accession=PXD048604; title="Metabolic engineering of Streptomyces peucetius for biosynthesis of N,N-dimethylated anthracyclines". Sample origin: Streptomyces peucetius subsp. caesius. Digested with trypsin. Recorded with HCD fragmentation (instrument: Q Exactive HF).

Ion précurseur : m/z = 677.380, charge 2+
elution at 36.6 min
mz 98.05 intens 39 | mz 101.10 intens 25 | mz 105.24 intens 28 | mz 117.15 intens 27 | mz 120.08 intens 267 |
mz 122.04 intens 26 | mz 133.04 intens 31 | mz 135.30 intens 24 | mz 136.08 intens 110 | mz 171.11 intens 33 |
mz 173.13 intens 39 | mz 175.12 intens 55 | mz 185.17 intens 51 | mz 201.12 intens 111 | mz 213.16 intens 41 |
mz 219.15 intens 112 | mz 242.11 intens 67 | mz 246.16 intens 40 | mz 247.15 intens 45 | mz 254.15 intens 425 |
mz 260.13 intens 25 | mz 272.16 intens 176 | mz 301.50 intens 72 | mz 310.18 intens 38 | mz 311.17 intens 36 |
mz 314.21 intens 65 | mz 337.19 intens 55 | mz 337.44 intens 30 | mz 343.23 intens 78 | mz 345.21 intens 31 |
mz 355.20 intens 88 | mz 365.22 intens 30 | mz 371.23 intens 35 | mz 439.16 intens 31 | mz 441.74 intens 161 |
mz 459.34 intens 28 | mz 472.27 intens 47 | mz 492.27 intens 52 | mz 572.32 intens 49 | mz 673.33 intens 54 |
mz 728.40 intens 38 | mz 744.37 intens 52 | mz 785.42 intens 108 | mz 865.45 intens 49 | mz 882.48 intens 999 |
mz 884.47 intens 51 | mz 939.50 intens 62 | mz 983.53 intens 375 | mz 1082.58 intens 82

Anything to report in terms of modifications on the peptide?
No, nothing to report.

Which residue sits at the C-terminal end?
R, arginine.

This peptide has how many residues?
It contains 14 residues.

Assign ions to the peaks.
int. SL-CO 173.13, y1 175.12, int. LV-CO 185.17, int. SL 201.12, int. LV 213.16, b3-H2O 254.15, b3 272.16, int. PGGV 311.17, int. LVT 314.21, a4 343.23, int. VTPG 355.20, b4 371.23, y9 2+ 441.74, b5 472.27, y10 2+ 492.27, y5 572.32, y7 728.40, y8 785.42, y9-NH3 865.45, y9 882.48, b11 983.53, y11 1082.58

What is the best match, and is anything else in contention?
ASLVTPGGVNSPVR (prob. 99%)

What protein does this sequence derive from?
Glutamate-1-semialdehyde 2,1-aminomutase (hemL, A0ABY6IBV6), residues 20 to 33.

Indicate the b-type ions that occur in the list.
b3, b4, b5 and b11.

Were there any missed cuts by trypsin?
No missed sites.

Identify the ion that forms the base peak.
Ion y9 is the peak at m/z 882.48: the last 9 residues (PGGVNSPVR), charge 1+.